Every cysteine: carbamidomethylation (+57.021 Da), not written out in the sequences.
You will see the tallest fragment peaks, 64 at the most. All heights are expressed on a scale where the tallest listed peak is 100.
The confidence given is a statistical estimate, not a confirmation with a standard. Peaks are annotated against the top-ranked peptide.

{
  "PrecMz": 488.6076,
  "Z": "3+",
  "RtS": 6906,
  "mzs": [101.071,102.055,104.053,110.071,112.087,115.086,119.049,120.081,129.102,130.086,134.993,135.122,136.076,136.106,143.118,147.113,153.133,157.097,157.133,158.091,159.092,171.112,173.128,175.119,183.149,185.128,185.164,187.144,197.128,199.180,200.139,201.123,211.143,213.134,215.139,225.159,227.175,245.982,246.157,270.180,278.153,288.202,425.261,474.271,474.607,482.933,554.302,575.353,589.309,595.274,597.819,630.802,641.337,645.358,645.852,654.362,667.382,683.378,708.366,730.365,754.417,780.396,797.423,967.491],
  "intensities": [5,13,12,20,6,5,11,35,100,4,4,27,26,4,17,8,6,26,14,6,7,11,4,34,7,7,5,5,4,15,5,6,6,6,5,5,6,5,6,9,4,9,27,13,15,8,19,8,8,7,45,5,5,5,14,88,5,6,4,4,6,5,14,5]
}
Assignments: 175.119 (y1 +R), 288.202 (y2 +L), 425.261 (y3 +H), 213.134 (y3^2+), 554.302 (y4 +E), 667.382 (y5 +L), 967.491 (y8 +GEN), 597.819 (y10^2+ +AR), 654.362 (y11^2+ +L), 157.097 (b1 +(+43.01)-I), 270.180 (b2 +L), 683.378 (b6), 797.423 (b7 +N), 158.091 (y1-NH3), 589.309 (y10-NH3^2+), 645.852 (y11-NH3^2+), 780.396 (b7-NH3), 129.102 (a1), 482.933 (precursor-NH3^3+), 157.133 (internal-LA-CO), 185.128 (internal-LA), 102.055 (imm. E), 110.071 (imm. H), 112.087 (imm. R-NH3)
Proposed sequence: (+43.01)-ILARGENLEHLR
Probability correct: 99%
Modified residues: carbamylation on the N-terminus; Error: +0.3 ppm; From protein: Vesicle-associated membrane protein 8 (VAMP8, Q9BV40); Protein positions: 34-45; Species: Homo sapiens; Observed mass: 1462.801 Da

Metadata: The material is from Homo sapiens. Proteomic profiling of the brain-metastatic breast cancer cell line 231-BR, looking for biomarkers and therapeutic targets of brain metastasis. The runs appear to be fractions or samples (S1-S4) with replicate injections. Enzyme used for proteolysis: trypsin. These are HCD spectra.